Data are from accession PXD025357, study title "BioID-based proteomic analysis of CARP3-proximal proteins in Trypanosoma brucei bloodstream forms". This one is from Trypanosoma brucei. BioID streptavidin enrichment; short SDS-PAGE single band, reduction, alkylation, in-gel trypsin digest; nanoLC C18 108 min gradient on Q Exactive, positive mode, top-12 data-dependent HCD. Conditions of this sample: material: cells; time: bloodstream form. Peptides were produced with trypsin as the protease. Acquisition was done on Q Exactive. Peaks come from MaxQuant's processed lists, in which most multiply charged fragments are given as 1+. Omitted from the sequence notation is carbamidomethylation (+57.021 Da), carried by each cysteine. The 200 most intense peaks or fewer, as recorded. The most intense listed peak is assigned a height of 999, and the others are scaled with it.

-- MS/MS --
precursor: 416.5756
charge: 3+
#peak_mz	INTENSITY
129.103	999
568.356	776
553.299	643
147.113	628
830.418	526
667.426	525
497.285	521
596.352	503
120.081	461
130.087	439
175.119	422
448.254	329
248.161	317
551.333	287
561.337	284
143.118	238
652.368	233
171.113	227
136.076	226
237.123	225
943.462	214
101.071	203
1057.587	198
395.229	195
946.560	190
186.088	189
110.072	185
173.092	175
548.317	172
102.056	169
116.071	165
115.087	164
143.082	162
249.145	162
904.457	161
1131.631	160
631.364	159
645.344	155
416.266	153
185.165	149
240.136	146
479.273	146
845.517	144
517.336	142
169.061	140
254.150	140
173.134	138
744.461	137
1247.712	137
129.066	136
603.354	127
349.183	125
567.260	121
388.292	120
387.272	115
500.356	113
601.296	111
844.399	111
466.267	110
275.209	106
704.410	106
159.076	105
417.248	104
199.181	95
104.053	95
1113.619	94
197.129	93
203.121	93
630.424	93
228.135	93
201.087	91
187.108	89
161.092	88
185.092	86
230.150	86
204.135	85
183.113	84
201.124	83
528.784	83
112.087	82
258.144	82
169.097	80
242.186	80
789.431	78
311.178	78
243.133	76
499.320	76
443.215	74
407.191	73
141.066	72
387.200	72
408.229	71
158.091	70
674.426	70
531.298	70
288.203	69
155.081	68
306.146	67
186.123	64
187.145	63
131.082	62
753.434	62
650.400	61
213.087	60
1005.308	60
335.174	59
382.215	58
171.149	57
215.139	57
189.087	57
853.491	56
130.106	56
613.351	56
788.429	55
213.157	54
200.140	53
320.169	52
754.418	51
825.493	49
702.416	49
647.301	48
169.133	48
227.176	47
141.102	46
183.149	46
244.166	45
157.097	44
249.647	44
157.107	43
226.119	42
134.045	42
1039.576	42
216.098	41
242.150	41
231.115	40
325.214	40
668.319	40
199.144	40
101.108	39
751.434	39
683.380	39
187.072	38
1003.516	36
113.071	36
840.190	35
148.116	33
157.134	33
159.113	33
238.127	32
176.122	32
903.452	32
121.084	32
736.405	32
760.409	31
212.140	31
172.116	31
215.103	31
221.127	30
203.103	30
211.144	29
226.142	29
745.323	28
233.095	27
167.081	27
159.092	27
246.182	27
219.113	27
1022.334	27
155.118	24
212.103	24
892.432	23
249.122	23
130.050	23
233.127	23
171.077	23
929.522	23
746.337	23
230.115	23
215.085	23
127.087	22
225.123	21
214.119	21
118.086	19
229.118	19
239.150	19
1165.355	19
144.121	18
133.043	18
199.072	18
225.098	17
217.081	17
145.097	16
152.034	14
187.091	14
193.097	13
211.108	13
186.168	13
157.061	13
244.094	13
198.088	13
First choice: RKPDVVSAFTK
Posterior probability: 99%
Modified residues: none; Elemental formula: C56H94N16O16; Mass error: +1.3 ppm; Bonds covered: 7 of 10; Source protein: Mitotubule-associated protein Gb4, putative (Tb09.160.1200, Q38FR6); Neutral mass: 1246.705 Da; Residues whose order the peaks leave open: R1-D4
Peaks accounted for:
ion	m/z
imm. K	101.108
imm. R-NH3	112.087
y2-NH3 2+	116.071
imm. F	120.081
imm. F 13C	121.084
y1-H2O	129.103
y1-NH3	130.087
y1-H2O 13C	130.106
y1	147.113
y1 13C	148.116
y4-NH3 2+	225.123
y2-H2O	230.150
int VSA-H2O	240.136
y2	248.161
b4 2+	249.145
b4 2+ 13C	249.647
int VSA	258.144
int SAF	306.146
y3	395.229
int SAFT	407.191
y4-H2O	448.254
y4	466.267
b4-H2O	479.273
b4	497.285
y5	553.299
a5	568.356
b5	596.352
y6	652.368
y7	751.434
a8	825.493
b8	853.491
parent	1247.712